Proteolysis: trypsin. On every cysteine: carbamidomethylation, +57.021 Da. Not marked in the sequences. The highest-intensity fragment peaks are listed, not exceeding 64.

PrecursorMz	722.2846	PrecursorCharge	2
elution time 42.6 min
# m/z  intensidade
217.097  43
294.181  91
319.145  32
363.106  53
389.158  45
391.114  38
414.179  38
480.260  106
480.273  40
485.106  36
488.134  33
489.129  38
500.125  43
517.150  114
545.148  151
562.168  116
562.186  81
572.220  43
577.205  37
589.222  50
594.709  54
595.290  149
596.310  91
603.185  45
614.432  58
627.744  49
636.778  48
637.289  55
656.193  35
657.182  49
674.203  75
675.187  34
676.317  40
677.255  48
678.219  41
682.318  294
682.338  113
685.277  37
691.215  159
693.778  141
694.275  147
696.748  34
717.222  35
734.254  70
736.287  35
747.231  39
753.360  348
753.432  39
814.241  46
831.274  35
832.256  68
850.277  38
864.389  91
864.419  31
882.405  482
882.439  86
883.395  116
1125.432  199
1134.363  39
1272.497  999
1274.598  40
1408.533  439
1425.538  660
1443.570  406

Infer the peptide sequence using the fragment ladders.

Precursor neutral mass is 1442.555 Da (m/z 722.2846, charge state 2+).

y ladder (C-terminus first), start = water + proton (19.018):
y2 294.181: +275.163 = maybe F + K; order not shown
y3 480.260: +186.079 = W
y4 595.290: +115.030 = D
y5 682.318: +87.028 = S
y6 753.360: +71.042 = A
y7 882.405: +129.045 = E
y8 1125.432: +243.027 = Y(+79.97)
y9 1272.497: +147.065 = F
From the final y ion to the full peptide (MH+): 171.06 = maybe G + N; order not shown

b series, N-terminal residue first, counted from a proton (1.007):
b ion 319.145: +318.138 = an unresolved gap
b ion 562.168: +243.023 = Y(+79.97)
b ion 691.215: +129.047 = E

Putting the steps together: [171.06 Da]FY(ph)EASDW[275.163 Da]. This is not a full sequence.

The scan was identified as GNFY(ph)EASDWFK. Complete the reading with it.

- GN: calculated 171.064, observed 171.06
- FK: calculated 275.163, observed 275.163
The whole peptide comes to 1442.554 Da, against 1442.555 measured.

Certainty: very strong
Identified fragments:
294.181 → y_2
480.260 → y_3
595.290 → y_4
682.318 → y_5
753.360 → y_6
882.405 → y_7
1125.432 → y_8
1272.497 → y_9
693.778 → y_10 2+
319.145 → b_3
562.168 → b_4
691.215 → b_5
864.389 → y_7-H2O
627.744 → y_9-H2O 2+
545.148 → b_4-NH3
831.274 → b_7-H2O
832.256 → b_7-NH3
1443.570 → precursor
694.275 → y_10 2+ isotope